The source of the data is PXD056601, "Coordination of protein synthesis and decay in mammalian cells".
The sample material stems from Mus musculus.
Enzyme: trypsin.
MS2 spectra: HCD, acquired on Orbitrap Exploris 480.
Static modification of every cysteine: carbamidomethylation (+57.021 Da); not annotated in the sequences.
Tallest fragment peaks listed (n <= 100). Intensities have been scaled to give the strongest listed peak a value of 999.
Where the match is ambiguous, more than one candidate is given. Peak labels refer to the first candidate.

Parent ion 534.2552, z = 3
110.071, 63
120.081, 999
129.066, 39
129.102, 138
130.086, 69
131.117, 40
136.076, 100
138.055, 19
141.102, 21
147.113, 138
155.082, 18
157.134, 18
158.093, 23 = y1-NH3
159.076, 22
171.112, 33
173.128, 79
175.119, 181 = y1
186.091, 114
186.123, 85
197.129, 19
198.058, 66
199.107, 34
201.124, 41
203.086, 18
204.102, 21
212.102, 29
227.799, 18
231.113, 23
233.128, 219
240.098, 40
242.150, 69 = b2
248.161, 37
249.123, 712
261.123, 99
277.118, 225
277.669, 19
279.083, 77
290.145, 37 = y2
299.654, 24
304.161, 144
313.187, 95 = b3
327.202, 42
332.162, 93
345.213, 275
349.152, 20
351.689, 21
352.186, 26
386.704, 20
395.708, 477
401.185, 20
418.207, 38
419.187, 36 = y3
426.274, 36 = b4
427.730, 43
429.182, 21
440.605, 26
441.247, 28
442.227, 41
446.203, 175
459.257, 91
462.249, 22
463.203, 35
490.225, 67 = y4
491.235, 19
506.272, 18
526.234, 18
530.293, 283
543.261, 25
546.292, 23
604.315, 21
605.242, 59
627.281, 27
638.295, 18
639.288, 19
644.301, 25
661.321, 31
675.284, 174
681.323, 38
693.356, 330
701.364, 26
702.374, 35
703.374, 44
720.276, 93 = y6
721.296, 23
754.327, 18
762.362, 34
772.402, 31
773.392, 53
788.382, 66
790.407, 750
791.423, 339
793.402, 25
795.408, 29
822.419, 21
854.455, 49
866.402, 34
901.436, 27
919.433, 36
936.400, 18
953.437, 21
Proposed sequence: IQALQQQADDAEDR
Match probability: 90%
PTMs: none
Theoretical neutral mass: 1599.7489 Da
Intensity explained: 7%
Source protein: Tropomyosin alpha-4 chain (Tpm4, Q6IRU2)
Position in protein: 14-27
Neutral mass: 1599.744 Da
Stretches of unproven order: I1-Q2, Q5-A8